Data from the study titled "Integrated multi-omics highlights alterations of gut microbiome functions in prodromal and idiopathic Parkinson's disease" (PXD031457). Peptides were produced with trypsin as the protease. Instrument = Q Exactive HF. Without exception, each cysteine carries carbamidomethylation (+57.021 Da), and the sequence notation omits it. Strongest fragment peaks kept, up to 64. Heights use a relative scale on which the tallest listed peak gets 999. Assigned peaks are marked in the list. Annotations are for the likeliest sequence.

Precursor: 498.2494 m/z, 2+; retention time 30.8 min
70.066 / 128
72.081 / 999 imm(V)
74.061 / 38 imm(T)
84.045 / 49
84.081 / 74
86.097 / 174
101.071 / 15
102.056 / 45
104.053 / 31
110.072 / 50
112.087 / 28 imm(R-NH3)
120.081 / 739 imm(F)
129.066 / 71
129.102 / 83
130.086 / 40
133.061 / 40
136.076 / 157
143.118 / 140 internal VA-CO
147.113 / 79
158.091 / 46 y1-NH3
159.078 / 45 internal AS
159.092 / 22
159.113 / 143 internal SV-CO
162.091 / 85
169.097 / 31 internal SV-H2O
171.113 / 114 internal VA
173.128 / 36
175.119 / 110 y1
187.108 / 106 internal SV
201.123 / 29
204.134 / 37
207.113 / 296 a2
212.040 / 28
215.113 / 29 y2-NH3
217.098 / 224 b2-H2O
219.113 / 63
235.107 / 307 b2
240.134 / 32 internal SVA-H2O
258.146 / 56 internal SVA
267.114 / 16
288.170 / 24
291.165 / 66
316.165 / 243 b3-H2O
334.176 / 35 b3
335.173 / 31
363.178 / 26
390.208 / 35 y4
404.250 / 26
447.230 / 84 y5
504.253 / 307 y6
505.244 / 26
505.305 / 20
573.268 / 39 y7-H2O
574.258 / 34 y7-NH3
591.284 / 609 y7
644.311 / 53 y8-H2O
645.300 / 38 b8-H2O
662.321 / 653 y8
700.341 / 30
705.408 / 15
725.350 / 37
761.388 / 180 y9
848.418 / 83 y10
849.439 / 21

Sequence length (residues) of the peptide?
Length: 11 residues.

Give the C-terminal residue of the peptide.
Arginine [R].

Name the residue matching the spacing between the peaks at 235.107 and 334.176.
Observed difference: 99.069. Matching residue: valine (V). Residue mass: 99.068.

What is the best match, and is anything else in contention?
FSVASGGGTGR
Confidence: 99%
Could also be: none

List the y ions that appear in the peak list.
y1, y4, y5, y6, y7, y8, y9 and y10.

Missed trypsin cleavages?
Missed cleavages: none.

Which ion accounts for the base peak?
mz=72.081; ion=imm(V); description=the immonium ion of valine

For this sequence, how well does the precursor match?
Compared with the calculated m/z (498.2489), the error amounts to +1.0 ppm.